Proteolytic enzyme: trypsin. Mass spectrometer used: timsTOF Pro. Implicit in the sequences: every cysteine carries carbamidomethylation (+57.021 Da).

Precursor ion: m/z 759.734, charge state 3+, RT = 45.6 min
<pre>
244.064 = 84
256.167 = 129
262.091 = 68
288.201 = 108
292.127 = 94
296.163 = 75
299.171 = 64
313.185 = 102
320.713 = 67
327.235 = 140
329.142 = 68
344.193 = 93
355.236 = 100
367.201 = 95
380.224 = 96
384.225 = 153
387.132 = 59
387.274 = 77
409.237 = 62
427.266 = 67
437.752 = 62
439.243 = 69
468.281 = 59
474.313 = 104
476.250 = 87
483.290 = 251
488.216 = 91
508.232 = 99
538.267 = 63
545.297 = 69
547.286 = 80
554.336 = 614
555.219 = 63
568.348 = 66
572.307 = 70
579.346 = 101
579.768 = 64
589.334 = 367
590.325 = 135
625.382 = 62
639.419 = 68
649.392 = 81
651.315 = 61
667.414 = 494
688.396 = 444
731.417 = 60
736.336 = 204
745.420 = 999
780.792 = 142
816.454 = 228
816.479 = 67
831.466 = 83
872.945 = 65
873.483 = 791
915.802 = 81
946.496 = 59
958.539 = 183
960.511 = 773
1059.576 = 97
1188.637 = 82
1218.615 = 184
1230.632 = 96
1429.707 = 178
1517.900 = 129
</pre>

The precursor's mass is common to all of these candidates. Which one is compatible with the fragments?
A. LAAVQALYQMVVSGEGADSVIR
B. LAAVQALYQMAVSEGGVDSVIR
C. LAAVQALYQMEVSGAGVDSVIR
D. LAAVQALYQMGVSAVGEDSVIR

Option C. A count of matched b and y ions gives 10 for A, 12 for B, 17 for C and 10 for D.

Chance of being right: 99%
Ion assignments:
- 256.167: b3
- 288.201: y2
- 292.127: internal-YQ
- 299.171: internal-AVQ
- 313.185: internal-QAL
- 355.236: b4
- 387.274: y3
- 476.250: internal-QALY
- 483.290: b5
- 488.216: internal-QMEV
- 554.336: b6
- 572.307: y5-NH3
- 589.334: y5
- 639.419: a7
- 649.392: b7-H2O
- 667.414: b7
- 688.396: y6
- 745.420: y7
- 816.454: y8
- 873.483: y9
- 958.539: b9
- 960.511: y10
- 1059.576: y11
- 1188.637: y12
- 1218.615: b11
- 1429.707: y14-H2O